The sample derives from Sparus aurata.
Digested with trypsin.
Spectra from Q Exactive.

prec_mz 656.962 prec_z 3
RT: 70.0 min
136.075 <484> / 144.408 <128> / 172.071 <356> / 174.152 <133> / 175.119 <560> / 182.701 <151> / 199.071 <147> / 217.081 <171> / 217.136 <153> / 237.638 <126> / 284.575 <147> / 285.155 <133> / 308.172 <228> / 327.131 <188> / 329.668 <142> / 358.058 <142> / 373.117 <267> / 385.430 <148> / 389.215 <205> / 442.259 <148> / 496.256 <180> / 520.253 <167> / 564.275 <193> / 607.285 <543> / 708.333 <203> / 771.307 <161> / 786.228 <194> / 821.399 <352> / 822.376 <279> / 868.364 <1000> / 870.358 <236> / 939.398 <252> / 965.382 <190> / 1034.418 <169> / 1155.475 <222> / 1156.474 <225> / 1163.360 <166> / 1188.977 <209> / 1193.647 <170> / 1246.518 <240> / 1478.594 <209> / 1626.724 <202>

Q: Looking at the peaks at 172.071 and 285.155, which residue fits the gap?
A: The peaks are 113.084 apart, matching leucine or isoleucine (L/I) with residue mass 113.084.

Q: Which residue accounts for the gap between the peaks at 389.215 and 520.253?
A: The spacing of 131.038 matches methionine (M), whose residue mass is 131.040.

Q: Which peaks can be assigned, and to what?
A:
- Y immonium, 136.075
- b2, 172.071
- y1, 175.119
- b3, 285.155
- internal GIH, 308.172
- y3, 389.215
- y4, 520.253
- y5, 607.285
- y6, 708.333
- y7, 822.376
- y8-NH3, 965.382
- y10, 1246.518

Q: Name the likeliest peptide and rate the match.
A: NGIGIHMYTC(cam)NTSMVDR
Assignment confidence: 99%